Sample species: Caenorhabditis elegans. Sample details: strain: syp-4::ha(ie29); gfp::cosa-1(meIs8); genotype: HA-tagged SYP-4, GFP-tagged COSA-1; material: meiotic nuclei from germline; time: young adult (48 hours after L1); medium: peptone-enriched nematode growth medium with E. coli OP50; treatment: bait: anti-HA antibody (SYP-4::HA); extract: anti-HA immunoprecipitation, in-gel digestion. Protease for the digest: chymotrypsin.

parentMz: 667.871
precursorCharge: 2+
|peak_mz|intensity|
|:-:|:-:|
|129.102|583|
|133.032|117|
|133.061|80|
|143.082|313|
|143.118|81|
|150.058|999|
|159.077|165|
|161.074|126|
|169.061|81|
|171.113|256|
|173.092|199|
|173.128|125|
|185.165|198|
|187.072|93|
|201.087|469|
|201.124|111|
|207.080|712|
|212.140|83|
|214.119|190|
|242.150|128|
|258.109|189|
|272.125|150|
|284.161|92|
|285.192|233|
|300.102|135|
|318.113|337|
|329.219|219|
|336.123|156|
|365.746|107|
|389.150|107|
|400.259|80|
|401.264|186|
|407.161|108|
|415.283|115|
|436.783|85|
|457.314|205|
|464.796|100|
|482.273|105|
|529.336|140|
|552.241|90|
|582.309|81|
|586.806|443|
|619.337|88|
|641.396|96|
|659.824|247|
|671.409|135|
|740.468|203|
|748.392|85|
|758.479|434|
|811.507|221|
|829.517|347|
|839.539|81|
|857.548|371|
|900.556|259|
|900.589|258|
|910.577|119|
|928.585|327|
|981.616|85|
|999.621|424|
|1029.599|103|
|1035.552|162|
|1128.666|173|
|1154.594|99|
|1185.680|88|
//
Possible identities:
1) KTVKTTVVAAEGM	99%
Modifications: none | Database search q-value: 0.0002 | Taxon: Caenorhabditis elegans | Precursor neutral mass: 1333.727 Da | Termini: one end was not made by the enzyme
Explained peaks: 143.082 internal-AA; 143.118 internal-VA-CO; 150.058 y1; 159.077 internal-EG-CO; 169.061 internal-EG-H2O; 171.113 internal-VA; 173.092 internal-AE-CO; 173.128 internal-TV-CO; 187.072 internal-EG; 201.087 internal-AE; 201.124 internal-TV; 207.080 y2; 212.140 b2-H2O; 242.150 internal-VAA; 258.109 internal-AEG; 272.125 internal-AAE; 318.113 y3-H2O; 329.219 b3; 336.123 y3; 389.150 y4-H2O; 407.161 y4; 457.314 b4; 464.796 b9++; 641.396 b6-H2O; 740.468 b7-H2O; 758.479 b7; 839.539 b8-H2O; 857.548 b8; 900.589 a9; 910.577 b9-H2O; 928.585 b9; 981.616 b10-H2O; 999.621 b10; 1128.666 b11; 1185.680 b12